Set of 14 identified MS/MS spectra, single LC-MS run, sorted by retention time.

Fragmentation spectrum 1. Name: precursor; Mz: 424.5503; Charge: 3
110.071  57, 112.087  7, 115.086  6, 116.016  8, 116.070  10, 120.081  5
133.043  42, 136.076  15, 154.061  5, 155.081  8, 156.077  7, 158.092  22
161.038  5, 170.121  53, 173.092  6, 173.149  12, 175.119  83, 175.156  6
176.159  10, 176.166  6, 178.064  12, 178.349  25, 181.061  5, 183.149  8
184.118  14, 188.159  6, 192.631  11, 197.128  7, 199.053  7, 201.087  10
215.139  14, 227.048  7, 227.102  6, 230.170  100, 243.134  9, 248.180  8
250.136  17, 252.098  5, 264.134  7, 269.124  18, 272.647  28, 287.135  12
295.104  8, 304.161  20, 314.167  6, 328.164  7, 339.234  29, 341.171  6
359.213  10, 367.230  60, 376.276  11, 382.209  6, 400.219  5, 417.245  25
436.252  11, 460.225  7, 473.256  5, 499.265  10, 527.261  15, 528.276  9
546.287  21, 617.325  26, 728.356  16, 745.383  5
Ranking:
1. [TMT6plex]-HC[Carbamidomethyl]QAELER, probability 0.99
Backbone bonds with an ion: 7 of 7
Organism: Mus musculus
Fragment matches:
imm. H 110.071
imm. R-NH3 112.087
imm. C(cam) 133.043
y1-NH3 158.092
int(AE-CO) 173.092
y1 175.119
b1(2+) 184.118
int(AE) 201.087
int(EL-CO) 215.139
intact tag 230.170
int(EL) 243.134
b2(2+) 264.134
y2-NH3 287.135
y2 304.161
b3(2+) 328.164
a1 339.234
b1 367.230
y3-NH3 400.219
y3 417.245
a2 499.265
b2 527.261
y4-H2O 528.276
y4 546.287
y5 617.325
y6-NH3 728.356
y6 745.383

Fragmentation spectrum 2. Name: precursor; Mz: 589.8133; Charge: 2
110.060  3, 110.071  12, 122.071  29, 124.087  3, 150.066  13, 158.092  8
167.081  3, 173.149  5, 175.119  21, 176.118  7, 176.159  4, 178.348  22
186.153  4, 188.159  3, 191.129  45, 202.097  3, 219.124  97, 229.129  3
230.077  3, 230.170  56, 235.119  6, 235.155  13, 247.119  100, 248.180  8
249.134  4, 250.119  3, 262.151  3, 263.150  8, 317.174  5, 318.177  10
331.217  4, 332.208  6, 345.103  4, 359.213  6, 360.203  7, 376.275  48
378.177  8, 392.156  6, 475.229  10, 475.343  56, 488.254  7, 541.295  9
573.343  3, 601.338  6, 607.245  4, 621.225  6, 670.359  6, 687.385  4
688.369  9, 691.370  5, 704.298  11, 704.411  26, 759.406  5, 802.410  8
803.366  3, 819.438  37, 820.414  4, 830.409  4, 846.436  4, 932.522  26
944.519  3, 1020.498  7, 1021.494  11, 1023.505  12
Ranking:
1. [TMT6plex]-EELSASSAR, probability 0.90
Backbone bonds with an ion: 7 of 8
Organism: Homo sapiens
Fragment matches:
y1-NH3 158.092
y1 175.119
y4-NH3(2+) 202.097
y2-NH3 229.129
intact tag 230.170
a1 331.217
b1 359.213
b2 488.254
a3 573.343
b3 601.338
b4-H2O 670.359
b4 688.369
y7 691.370
b5 759.406
y8-H2O 802.410
y8 820.414
b6 846.436

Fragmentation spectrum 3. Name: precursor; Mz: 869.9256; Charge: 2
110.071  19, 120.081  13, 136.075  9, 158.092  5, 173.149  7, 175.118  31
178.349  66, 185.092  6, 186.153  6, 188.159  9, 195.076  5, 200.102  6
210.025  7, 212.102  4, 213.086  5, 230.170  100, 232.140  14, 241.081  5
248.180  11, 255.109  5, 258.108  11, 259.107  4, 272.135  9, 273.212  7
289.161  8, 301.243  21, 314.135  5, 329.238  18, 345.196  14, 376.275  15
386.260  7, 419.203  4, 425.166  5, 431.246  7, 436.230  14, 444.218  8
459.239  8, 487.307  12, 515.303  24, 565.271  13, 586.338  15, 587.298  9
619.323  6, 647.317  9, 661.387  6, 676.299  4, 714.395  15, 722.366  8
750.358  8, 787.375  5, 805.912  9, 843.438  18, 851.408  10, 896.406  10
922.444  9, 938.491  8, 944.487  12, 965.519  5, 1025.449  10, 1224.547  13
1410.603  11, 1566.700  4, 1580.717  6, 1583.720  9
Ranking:
1. [TMT6plex]-VGEAQETTEEFNR, probability 0.99
Backbone bonds with an ion: 11 of 12
Organism: Homo sapiens
Fragment matches:
imm. F 120.081
y1-NH3 158.092
y1 175.118
intact tag 230.170
int(GEA) 258.108
y2-NH3 272.135
y2 289.161
a1 301.243
b1 329.238
b2 386.260
y3-NH3 419.203
y3 436.230
a3 487.307
b3 515.303
y4 565.271
b4 586.338
y5-H2O 676.299
b5 714.395
b6 843.438
y7 896.406
b7 944.487
y8 1025.449
y10 1224.547
y12 1410.603

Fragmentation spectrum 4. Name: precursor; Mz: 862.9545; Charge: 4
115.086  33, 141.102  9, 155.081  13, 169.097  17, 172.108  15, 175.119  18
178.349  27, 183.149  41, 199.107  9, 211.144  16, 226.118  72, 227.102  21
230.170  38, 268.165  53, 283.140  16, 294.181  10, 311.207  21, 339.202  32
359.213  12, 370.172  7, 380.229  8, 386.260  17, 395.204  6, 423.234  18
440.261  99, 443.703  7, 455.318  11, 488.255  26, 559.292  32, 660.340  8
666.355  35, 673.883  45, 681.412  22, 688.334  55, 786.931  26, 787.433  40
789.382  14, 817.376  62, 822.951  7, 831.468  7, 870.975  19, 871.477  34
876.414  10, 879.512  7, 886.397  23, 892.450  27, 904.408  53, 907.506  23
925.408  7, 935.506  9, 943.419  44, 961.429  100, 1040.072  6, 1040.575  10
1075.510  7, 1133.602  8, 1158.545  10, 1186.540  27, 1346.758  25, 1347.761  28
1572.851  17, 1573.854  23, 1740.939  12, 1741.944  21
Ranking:
1. [TMT6plex]-EEAEESGPQLAPLGAPAPEPK[TMT6plex]PEPEPPAR, probability 0.99
Backbone bonds with an ion: 17 of 28
Organism: Homo sapiens
Fragment matches:
int(AP-CO) 141.102
int(GP) 155.081
int(AP) 169.097
y3(2+) 172.108
y1 175.119
int(PL-CO) 183.149
int(PE-CO) 199.107
int(PL) 211.144
int(PQ) 226.118
int(PE) 227.102
intact tag 230.170
int(PLG) 268.165
int(GPQ) 283.140
int(PQL) 339.202
b1 359.213
int(SGPQ) 370.172
y4-NH3 423.234
y4 440.261
int(PK[TMT6plex]) 455.318
b2 488.255
b3 559.292
a4 660.340
y6 666.355
y10(2+) 673.883
int(PEPK[TMT6plex]) 681.412
b4 688.334
y12(2+) 786.931
y12(2+)+i 787.433
a5 789.382
b5 817.376
y14(2+) 870.975
y14(2+)+i 871.477
a6 876.414
b6-H2O 886.397
y8 892.450
b6 904.408
int(PEPK[TMT6plex]PE) 907.506
b7-H2O 943.419
b7 961.429
y18(2+) 1040.072
y18(2+)+i 1040.575
a9 1158.545
b9 1186.540
y10 1346.758
y10+i 1347.761
y12 1572.851
y12+i 1573.854
y14 1740.939
y14+i 1741.944

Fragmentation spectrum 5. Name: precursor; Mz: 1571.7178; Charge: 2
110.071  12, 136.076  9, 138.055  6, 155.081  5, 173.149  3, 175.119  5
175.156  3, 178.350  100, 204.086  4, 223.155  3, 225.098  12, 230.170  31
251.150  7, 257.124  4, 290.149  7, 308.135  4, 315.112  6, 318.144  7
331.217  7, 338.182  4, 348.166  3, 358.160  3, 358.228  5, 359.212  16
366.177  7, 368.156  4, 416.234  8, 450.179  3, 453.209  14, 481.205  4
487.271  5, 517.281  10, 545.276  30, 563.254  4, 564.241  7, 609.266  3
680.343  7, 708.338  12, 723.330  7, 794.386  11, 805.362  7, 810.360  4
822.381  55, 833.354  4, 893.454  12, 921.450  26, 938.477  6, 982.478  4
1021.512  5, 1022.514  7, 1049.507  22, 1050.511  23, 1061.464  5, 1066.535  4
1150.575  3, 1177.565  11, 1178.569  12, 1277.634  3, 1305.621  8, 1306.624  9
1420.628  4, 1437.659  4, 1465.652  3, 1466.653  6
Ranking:
1. [TMT6plex]-EGEYNVQQQC[Carbamidomethyl]PGYYQSHLDLEDLQ, probability 0.90
Backbone bonds with an ion: 11 of 23
Organism: Homo sapiens
Fragment matches:
imm. H 110.071
imm. Y 136.076
intact tag 230.170
int(C[Carbamidomethyl]PG) 315.112
int(PGY) 318.144
a1 331.217
int(SHL) 338.182
y3-NH3 358.160
b1 359.212
int(HLD) 366.177
b2 416.234
int(SHLD) 453.209
int(PGYY) 481.205
a3 517.281
b3 545.276
int(PGYYQ) 609.266
a4 680.343
b4 708.338
a5 794.386
b5-NH3 805.362
b5 822.381
a6 893.454
b6 921.450
y8 982.478
a7 1021.512
a7+i 1022.514
b7 1049.507
b7+i 1050.511
b8 1177.565
b8+i 1178.569
a9 1277.634
b9 1305.621
b9+i 1306.624
a10 1437.659
b10 1465.652
b10+i 1466.653

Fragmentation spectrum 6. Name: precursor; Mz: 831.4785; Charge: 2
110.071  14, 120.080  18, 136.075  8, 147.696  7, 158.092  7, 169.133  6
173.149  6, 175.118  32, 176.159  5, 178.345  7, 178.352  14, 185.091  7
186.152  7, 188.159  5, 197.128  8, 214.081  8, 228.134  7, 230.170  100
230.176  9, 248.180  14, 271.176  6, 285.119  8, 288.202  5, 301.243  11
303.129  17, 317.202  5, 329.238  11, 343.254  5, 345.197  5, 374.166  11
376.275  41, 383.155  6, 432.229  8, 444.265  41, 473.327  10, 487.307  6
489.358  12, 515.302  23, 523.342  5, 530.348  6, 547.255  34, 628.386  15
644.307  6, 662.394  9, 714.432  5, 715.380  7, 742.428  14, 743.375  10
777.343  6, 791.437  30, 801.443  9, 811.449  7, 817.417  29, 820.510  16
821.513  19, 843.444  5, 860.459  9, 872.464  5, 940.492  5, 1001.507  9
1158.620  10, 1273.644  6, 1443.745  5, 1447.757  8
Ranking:
1. [TMT6plex]-SDDPVVPSLFK[TMT6plex], probability 0.99
Backbone bonds with an ion: 8 of 10
Organism: Homo sapiens
Fragment matches:
imm. F 120.080
intact tag 230.170
b1 317.202
y1 376.275
b2 432.229
y2 523.342
b3 547.255
b4 644.307
a5 715.380
b5 743.375
y5 820.510

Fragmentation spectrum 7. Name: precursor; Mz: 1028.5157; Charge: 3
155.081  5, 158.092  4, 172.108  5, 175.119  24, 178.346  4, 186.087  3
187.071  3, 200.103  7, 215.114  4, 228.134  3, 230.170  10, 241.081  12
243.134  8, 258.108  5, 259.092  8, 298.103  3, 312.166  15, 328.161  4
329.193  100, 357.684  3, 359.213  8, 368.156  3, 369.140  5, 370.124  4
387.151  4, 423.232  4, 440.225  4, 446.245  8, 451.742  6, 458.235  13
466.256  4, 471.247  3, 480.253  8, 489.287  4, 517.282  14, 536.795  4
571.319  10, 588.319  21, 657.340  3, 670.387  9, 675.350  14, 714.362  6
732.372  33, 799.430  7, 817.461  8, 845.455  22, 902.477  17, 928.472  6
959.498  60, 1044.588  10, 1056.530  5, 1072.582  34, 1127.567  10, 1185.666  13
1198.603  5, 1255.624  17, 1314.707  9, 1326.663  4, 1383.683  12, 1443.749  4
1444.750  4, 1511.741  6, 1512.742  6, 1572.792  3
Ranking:
1. [TMT6plex]-ESAASGLGGLLEEEGAGAGAAQEEVLEPGR, probability 0.99
Backbone bonds with an ion: 27 of 29
Organism: Homo sapiens
Fragment matches:
int(PG) 155.081
y1-NH3 158.092
int(AQ-CO) 172.108
y1 175.119
int(GAG) 186.087
int(EG) 187.071
int(AQ) 200.103
y2-NH3 215.114
int(GLG) 228.134
intact tag 230.170
int(EE-H2O) 241.081
int(LE) 243.134
int(QE) 258.108
int(EE) 259.092
y3-NH3 312.166
int(GAAQ) 328.161
y3 329.193
b1 359.213
int(QEE-H2O) 369.140
int(QEE) 387.151
y4-H2O 440.225
b2 446.245
y4 458.235
int(EEVL) 471.247
a3 489.287
b3 517.282
y5 571.319
b4 588.319
b5-H2O 657.340
y6 670.387
b5 675.350
b6-H2O 714.362
b6 732.372
y7 799.430
a7 817.461
b7 845.455
b8 902.477
y8 928.472
b9 959.498
a10 1044.588
y9 1056.530
b10 1072.582
y10 1127.567
b11 1185.666
y11 1198.603
y12 1255.624
b12 1314.707
y13 1326.663
y14 1383.683
b13 1443.749
b13+i 1444.750
y16 1511.741
y16+i 1512.742
b14 1572.792

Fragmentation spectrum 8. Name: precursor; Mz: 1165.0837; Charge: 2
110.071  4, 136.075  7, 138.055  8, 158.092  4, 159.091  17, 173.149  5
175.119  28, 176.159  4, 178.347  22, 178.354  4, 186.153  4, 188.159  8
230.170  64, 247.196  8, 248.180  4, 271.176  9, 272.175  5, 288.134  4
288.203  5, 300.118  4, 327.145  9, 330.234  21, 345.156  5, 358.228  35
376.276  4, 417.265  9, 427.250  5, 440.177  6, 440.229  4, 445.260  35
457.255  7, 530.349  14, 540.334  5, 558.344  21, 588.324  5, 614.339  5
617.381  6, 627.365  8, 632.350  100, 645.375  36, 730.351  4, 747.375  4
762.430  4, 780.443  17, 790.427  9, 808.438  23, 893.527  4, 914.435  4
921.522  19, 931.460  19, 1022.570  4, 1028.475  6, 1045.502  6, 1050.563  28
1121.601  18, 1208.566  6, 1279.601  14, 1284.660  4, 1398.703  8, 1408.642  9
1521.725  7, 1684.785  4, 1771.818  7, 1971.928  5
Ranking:
1. [TMT6plex]-QSLSYLEAYNPSDGTWLR, probability 0.99
Backbone bonds with an ion: 14 of 17
Organism: Homo sapiens
Fragment matches:
imm. Y 136.075
y1-NH3 158.092
imm. W 159.091
y1 175.119
intact tag 230.170
y2-NH3 271.176
int(TW) 288.134
y2 288.203
int(PSD) 300.118
int(GTW-H2O) 327.145
a1 330.234
int(GTW) 345.156
b1 358.228
a2 417.265
b2-H2O 427.250
b2 445.260
y3-NH3 457.255
a3 530.349
b3-H2O 540.334
b3 558.344
y5-H2O 614.339
a4 617.381
b4-H2O 627.365
y5 632.350
b4 645.375
y6-NH3 730.351
y6 747.375
a5 780.443
b5-H2O 790.427
b5 808.438
a6 893.527
y8-NH3 914.435
b6 921.522
y8 931.460
a7 1022.570
y9-NH3 1028.475
y9 1045.502
b7 1050.563
b8 1121.601
y10 1208.566
y11 1279.601
b9 1284.660
b10 1398.703
y12 1408.642
y13 1521.725
y14 1684.785
y15 1771.818
y17 1971.928

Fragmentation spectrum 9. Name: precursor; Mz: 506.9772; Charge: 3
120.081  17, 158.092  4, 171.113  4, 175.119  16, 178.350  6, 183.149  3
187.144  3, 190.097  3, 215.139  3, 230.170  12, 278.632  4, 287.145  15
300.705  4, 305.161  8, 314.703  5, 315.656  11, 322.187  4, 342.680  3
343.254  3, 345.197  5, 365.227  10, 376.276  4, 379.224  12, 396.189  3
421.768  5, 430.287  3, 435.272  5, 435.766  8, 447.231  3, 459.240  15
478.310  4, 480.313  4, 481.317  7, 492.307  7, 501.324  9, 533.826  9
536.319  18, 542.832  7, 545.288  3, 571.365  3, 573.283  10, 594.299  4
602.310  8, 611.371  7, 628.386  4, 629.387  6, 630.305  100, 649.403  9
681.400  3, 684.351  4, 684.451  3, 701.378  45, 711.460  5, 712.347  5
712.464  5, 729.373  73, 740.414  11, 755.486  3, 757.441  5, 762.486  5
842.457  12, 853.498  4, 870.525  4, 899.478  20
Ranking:
1. [TMT6plex]-RLEELITIFR, probability 0.99
Backbone bonds with an ion: 7 of 9
Organism: Homo sapiens
Fragment matches:
imm. F 120.081
y1-NH3 158.092
y1 175.119
intact tag 230.170
y2-NH3 305.161
b3(2+) 314.703
y2 322.187
b4(2+) 379.224
y3 435.272
b5(2+) 435.766
b6(2+) 492.307
b7-H2O(2+) 533.826
y4 536.319
b7(2+) 542.832
b3-NH3 611.371
y5 649.403
b4-NH3 740.414
b4 757.441
y6 762.486
b5-NH3 853.498
b5 870.525

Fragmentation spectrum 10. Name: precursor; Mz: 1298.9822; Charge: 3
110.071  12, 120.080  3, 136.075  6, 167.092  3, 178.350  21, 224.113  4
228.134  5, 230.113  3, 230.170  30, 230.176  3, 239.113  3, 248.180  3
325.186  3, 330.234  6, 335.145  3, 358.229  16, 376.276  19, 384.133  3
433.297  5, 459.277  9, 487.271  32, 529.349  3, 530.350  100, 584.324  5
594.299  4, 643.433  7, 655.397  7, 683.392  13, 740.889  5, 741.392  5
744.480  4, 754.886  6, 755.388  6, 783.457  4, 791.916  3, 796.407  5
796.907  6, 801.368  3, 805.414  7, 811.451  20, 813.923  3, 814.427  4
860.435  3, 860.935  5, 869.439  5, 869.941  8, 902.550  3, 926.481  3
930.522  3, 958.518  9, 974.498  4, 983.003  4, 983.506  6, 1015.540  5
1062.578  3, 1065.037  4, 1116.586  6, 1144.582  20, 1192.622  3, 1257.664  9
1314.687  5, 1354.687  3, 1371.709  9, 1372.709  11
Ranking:
1. [TMT6plex]-QEPVQFGEIGGHTQINYVQWYEC[Carbamidomethyl]GTTIPGK[TMT6plex], probability 0.99
Backbone bonds with an ion: 23 of 29
Fragment matches:
imm. H 110.071
imm. F 120.080
imm. Y 136.075
int(VQ) 228.134
int(TQ) 230.113
intact tag 230.170
int(HT) 239.113
int(PVQ) 325.186
a1 330.234
b1 358.229
y1 376.276
y2 433.297
a2 459.277
b2 487.271
y3 530.350
b3 584.324
y4 643.433
a4 655.397
b4 683.392
y5 744.480
b12(2+) 754.886
b12(2+)+i 755.388
a5 783.457
b13-H2O(2+) 796.407
b13-H2O(2+)+i 796.907
b13(2+) 805.414
b5 811.451
b14-H2O(2+) 860.435
b14-NH3(2+) 860.935
b14(2+) 869.439
b14(2+)+i 869.941
y7 902.550
a6 930.522
b6 958.518
b16-NH3(2+) 974.498
b16(2+) 983.003
b16(2+)+i 983.506
b7 1015.540
y8 1062.578
a8 1116.586
b8 1144.582
b9 1257.664
b10 1314.687
y10 1354.687
b11 1371.709
b11+i 1372.709

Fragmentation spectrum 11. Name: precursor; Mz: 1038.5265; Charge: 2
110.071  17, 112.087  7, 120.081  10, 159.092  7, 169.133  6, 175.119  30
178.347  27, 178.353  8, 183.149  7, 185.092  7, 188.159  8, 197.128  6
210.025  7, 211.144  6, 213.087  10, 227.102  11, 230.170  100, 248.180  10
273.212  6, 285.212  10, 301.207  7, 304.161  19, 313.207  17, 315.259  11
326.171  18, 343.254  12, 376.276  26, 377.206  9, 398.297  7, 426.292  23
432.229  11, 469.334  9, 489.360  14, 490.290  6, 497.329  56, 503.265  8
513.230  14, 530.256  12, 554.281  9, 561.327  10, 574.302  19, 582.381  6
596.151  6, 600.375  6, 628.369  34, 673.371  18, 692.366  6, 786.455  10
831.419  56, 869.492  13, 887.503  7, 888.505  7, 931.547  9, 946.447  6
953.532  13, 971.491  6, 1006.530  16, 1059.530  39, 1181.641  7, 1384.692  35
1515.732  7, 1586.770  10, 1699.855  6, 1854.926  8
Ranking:
1. [TMT6plex]-M[Oxidation]LAMPIDLDTLSPEER, probability 0.99
Backbone bonds with an ion: 10 of 15
Organism: Homo sapiens
Fragment matches:
imm. R-NH3 112.087
y1 175.119
intact tag 230.170
y2 304.161
int(PID) 326.171
b1 377.206
b2-CH4SO 426.292
b2 490.290
b3-CH4SO 497.329
y4-NH3 513.230
y4 530.256
int(PIDLD) 554.281
b3 561.327
b4-CH4SO 628.369
b4 692.366
y7 831.419
y8 946.447
b7-CH4SO 953.532
precursor-CH4SO(2+) 1006.530
y9 1059.530
b9-CH4SO 1181.641
y12 1384.692
y13 1515.732
y14 1586.770
y15 1699.855

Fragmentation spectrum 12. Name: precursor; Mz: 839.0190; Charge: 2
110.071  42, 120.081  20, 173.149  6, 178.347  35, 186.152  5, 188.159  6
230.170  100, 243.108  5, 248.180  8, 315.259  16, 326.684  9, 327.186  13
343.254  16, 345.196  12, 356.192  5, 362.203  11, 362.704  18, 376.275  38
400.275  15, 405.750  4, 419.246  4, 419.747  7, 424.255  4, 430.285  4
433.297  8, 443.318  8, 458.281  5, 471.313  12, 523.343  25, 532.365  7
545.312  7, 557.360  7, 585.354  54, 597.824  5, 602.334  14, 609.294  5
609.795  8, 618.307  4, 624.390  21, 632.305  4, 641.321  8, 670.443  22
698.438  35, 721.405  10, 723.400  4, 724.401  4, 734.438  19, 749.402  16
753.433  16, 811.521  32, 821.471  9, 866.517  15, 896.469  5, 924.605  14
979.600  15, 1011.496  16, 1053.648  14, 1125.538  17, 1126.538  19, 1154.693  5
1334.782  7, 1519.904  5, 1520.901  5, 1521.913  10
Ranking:
1. [TMT6plex]-LGANILLETFK[TMT6plex], probability 0.99
Backbone bonds with an ion: 10 of 10
Fragment matches:
imm. F 120.081
intact tag 230.170
int(GAN) 243.108
a1 315.259
b1 343.254
int(GANI) 356.192
y1 376.275
b2 400.275
a3 443.318
b3 471.313
y2 523.343
a4 557.360
b4 585.354
y3 624.390
a5 670.443
b5 698.438
y4 753.433
b6 811.521
y5 866.517
b7 924.605
y6 979.600
b8 1053.648
b9 1154.693
y10 1334.782

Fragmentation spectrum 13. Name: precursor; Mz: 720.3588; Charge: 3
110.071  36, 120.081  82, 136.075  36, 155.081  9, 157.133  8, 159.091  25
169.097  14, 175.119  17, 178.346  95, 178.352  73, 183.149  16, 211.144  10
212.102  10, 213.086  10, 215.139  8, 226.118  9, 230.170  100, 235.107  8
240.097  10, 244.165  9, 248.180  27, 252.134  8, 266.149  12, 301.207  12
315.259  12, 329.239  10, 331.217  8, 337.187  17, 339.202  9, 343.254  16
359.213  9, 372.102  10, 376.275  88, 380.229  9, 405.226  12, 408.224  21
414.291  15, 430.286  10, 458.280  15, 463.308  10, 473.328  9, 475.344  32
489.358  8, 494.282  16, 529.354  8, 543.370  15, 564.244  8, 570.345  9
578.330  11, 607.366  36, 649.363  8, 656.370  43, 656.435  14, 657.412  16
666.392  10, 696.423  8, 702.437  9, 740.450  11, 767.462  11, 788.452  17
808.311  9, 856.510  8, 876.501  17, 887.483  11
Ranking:
1. [TMT6plex]-SLINMVLDHVEDMEER, probability 0.90
Backbone bonds with an ion: 7 of 15
Organism: Homo sapiens
Fragment matches:
imm. H 110.071
y1 175.119
intact tag 230.170
b2 430.286
b3 543.370
y4 564.244
b4 657.412
b5 788.452
y6 808.311

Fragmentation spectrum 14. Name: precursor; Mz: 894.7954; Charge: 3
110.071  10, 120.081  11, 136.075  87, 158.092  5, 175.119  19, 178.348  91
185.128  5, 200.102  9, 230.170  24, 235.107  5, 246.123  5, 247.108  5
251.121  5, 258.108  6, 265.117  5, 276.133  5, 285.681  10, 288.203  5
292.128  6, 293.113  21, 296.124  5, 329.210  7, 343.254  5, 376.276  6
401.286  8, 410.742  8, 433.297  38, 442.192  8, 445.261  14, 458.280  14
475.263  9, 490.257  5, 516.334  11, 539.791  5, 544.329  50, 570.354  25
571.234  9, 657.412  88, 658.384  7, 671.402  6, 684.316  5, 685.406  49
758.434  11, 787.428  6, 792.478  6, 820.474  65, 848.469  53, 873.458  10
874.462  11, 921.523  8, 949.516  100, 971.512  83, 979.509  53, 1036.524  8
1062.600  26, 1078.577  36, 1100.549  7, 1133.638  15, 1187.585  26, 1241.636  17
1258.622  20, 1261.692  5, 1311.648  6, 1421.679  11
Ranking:
1. [TMT6plex]-TNVLYELAQYASEPSEQELLR, probability 0.99
Backbone bonds with an ion: 18 of 20
Organism: Homo sapiens
Fragment matches:
imm. Y 136.075
y1-NH3 158.092
y1 175.119
int(LA) 185.128
int(AQ) 200.102
intact tag 230.170
int(YA) 235.107
int(EQ) 258.108
int(YE-CO) 265.117
y2 288.203
int(QY) 292.128
int(YE) 293.113
y3 401.286
int(PSEQ) 442.192
b2 445.261
a3 516.334
b3 544.329
int(PSEQE) 571.234
b4 657.412
y5 658.384
int(PSEQEL) 684.316
y6 787.428
a5 792.478
b5 820.474
y7 874.462
a6 921.523
b6 949.516
y8 971.512
b7 1062.600
y9 1100.549
b8 1133.638
y10 1187.585
y11 1258.622
b9 1261.692
y12 1421.679

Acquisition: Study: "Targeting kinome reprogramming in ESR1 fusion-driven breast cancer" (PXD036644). Species listed for the study: Homo sapiens and Mus musculus. Sample conditions: material: patient-derived xenograft tumor; clinical group: ER-positive breast cancer; fraction: 05. enzyme=trypsin. Note that the data were acquired on LTQ Orbitrap with HCD fragmentation.